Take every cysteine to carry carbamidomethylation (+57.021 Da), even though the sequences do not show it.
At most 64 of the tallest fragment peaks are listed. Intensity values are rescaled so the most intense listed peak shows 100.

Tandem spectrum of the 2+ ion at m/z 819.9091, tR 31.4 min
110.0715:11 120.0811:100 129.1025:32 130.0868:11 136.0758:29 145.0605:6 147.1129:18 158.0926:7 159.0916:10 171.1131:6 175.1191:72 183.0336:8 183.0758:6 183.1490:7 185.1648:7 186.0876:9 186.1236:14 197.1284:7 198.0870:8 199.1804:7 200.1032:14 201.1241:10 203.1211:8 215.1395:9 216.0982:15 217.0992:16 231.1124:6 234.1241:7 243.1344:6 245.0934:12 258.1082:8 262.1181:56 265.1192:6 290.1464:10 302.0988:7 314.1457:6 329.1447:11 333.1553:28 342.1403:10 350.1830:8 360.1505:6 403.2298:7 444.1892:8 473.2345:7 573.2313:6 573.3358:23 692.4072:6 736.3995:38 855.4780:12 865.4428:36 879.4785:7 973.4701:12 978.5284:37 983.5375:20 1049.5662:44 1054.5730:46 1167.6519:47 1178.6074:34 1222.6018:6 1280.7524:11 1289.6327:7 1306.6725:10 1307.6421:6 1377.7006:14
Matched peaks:
175.12  y1
290.15  y2
403.23  y3
573.34  y5
736.40  y6
865.44  y7
978.53  y8
1049.57  y9
1178.61  y10
1306.67  y11
1377.70  y12
262.12  b2
333.16  b3
158.09  y1-17
1289.63  y11-17
245.09  b2-17
444.19  b4-17
573.23  b5-17
234.12  a2
171.11  int GL
186.09  int NA
200.10  int AQ
215.14  int LE-28
243.13  int LE
258.11  int QE
314.15  int NAQ
329.14  int AQE
120.08  imm. F
136.08  imm. Y
Putative peptide: FNAQEALEYGLIDR, confident, 99%
Calculated monoisotopic mass: 1637.8049 Da; Precursor error: -0.8 ppm; Bonds covered: 11 of 13; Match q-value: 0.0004

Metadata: enzyme=trypsin. Tandem mass spectra were obtained on Q Exactive.